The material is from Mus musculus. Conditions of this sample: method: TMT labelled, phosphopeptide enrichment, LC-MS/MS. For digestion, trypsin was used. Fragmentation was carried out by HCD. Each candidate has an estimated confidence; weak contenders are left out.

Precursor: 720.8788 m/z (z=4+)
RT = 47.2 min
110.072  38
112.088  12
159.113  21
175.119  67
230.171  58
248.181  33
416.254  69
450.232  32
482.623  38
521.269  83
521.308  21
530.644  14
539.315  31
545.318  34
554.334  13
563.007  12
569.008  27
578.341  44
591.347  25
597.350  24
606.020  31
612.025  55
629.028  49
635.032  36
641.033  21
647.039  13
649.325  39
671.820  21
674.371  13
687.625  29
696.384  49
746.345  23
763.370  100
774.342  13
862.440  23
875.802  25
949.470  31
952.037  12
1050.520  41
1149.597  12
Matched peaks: 112.088: imm R-17 | 175.119: y1 | 230.171: whole tag | 416.254: b3^2 | 450.232: y4 | 521.269: y5 | 649.325: y6 | 696.384: precursor-98^4 | 746.345: y7-17 | 763.370: y7 | 862.440: y8 | 949.470: y9 | 1050.520: y10 | 1149.597: y11
Best match: [+229.1629]-K[+229.1629]EDSK[+229.1629]TS[+79.9663]TSVTSVNQASTSR
Est. probability: 30%
Runners-up: [+229.1629]-K[+229.1629]EDSK[+229.1629]TSTS[+79.9663]VTSVNQASTSR, 25%; [+229.1629]-K[+229.1629]EDSK[+229.1629]T[+79.9663]STSVTSVNQASTSR, 15%; [+229.1629]-K[+229.1629]EDS[+79.9663]K[+229.1629]TSTSVTSVNQASTSR, 15%
The doubt is over which residue is modified.
Species: Mus musculus; Measured neutral mass: 2879.486 Da